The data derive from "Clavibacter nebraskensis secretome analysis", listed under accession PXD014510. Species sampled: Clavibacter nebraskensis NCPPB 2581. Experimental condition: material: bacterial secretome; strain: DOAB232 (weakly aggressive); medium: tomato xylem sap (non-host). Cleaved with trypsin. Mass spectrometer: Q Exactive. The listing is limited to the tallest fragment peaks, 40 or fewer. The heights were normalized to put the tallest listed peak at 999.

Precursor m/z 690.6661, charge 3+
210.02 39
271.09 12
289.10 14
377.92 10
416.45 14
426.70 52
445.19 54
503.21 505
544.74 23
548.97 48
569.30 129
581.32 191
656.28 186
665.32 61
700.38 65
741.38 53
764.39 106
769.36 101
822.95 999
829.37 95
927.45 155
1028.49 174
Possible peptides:
1. HSGYPGGLTATTYVEM(+15.99)LEK (90%)
Modified residues: oxidation on M16; Molecular formula: C91H140N22O31S; Monoisotopic mass: 2068.9776 Da; Precursor error: -0.5 ppm; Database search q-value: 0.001; Source protein: Large ribosomal subunit protein uL13 (rplM, A0AAI8ZK80); Location: 78-96; Observed mass: 2068.976 Da; Residues the ladder does not order: H1-Y4, P5-G7, T9-T11, E15-K19
Identified fragments:
- 426.70: b9-18^2
- 445.19: b4
- 656.28: b7
- 665.32: y5
- 764.39: y6
- 769.36: b8
- 927.45: y7
- 1028.49: y8